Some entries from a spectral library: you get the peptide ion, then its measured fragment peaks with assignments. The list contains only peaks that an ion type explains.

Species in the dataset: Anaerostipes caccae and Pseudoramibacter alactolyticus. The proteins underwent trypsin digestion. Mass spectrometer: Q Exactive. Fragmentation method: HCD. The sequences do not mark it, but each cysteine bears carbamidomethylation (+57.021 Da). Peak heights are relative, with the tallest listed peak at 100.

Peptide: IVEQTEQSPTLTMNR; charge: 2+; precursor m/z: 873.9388
1) 175.119 <13> (y1)
2) 185.165 <35> (a2)
3) 213.160 <41> (b2)
4) 240.097 <17> (internal EQ-H2O)
5) 258.108 <15> (internal EQ)
6) 289.163 <8> (y2)
7) 341.147 <11> (internal EQT-H2O)
8) 342.204 <19> (b3)
9) 359.156 <15> (internal EQT)
10) 420.202 <19> (y3)
11) 470.258 <7> (b4)
12) 521.248 <35> (y4)
13) 553.301 <8> (b5-H2O)
14) 634.336 <16> (y5)
15) 735.390 <8> (y6)
16) 814.422 <13> (y7-H2O)
17) 832.433 <91> (y7)
18) 919.463 <100> (y8)
19) 1047.524 <50> (y9)
20) 1176.569 <51> (y10)
21) 1277.618 <61> (y11)
22) 1405.676 <11> (y12)
23) 1534.722 <21> (y13)
Certainty: secure, 99%

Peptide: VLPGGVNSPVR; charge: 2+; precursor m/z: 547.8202
1) 86.097 <88> (imm. L/I)
2) 87.056 <5> (imm. N)
3) 127.087 <8> (internal PG-CO)
4) 129.102 <52> (internal GV-CO)
5) 155.082 <13> (internal PG)
6) 157.097 <5> (internal GV)
7) 175.120 <14> (y1)
8) 185.165 <27> (a2)
9) 197.129 <5> (internal PV)
10) 212.103 <7> (internal PGG)
11) 213.160 <14> (b2)
12) 311.172 <8> (internal PGGV)
13) 371.241 <6> (y3)
14) 441.743 <100> (y9++)
15) 458.271 <8> (y4)
16) 572.317 <18> (y5)
17) 671.384 <4> (y6)
18) 728.404 <17> (y7)
19) 785.429 <36> (y8)
20) 882.479 <37> (y9)
Certainty: probable, 95%

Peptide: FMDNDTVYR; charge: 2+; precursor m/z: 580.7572
1) 87.056 <8> (imm. N)
2) 104.053 <23> (imm. M)
3) 112.087 <6> (imm. R-NH3)
4) 120.081 <100> (imm. F)
5) 136.075 <12> (imm. Y)
6) 175.119 <35> (y1)
7) 251.121 <65> (a2)
8) 279.114 <9> (b2)
9) 321.156 <5> (y2-NH3)
10) 338.182 <11> (y2)
11) 437.249 <8> (y3)
12) 538.299 <27> (y4)
13) 653.324 <17> (y5)
14) 767.368 <31> (y6)
15) 865.368 <12> (y7-NH3)
16) 882.395 <88> (y7)
17) 1013.434 <25> (y8)
Certainty: secure, 99%